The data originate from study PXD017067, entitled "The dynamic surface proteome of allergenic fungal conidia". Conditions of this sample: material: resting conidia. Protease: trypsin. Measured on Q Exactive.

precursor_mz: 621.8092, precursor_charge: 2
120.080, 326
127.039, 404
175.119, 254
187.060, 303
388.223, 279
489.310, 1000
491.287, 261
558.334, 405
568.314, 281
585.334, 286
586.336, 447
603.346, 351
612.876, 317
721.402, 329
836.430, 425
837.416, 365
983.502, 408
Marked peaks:
y1+ +R 175.119
y5+ 558.334
y6+ +Y 721.402
y7+ +D 836.430
y8+ +F 983.502
Imm-F 120.080
Candidates:
1) ASTFDYNGIVR [secure]
Modified residues: none; Calculated monoisotopic mass: 1241.6041 Da; Precursor mass error: -0.2 ppm; Matched intensity: 33%; Bond coverage: 5 of 10; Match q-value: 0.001; Protein: Probable glucan 1,3-beta-glucosidase A (exgA, Q4WK60); Measured neutral mass: 1241.604 Da; Residues the ladder does not order: A1-T3, N7-V10